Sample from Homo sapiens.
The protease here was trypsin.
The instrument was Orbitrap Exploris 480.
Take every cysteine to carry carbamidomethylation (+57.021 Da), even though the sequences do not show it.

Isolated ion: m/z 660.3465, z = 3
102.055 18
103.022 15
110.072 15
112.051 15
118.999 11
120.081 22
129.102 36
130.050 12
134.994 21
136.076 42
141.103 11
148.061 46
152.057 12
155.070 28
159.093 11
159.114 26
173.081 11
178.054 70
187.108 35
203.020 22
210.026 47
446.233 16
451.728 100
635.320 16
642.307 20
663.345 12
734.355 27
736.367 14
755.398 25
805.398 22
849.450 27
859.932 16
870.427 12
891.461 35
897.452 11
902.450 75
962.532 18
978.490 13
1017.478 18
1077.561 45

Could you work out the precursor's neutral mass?
It comes to 1978.018 Da, via (m/z − 1.00728) × 3.

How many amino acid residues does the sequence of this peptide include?
Its length is 18 residues.

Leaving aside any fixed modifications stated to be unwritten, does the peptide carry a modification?
No, none to report.

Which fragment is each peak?
  102.055 immonium E
  110.072 immonium H
  130.050 y1-H2O
  148.061 y1
  159.114 a2
  187.108 b2
  451.728 y8++
  635.320 b6
  642.307 int. PASKEE
  663.345 int. PDHVTL
  734.355 y6
  736.367 b7
  805.398 y7
  849.450 b8
  859.932 b16++
  902.450 y8
  962.532 b9
  1017.478 y9
  1077.561 b10

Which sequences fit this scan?
VSPDHVTLLDPASKEELE, 99%

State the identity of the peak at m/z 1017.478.
mz=1017.478; ion=y9; description=the last 9 residues (DPASKEELE), charge 1+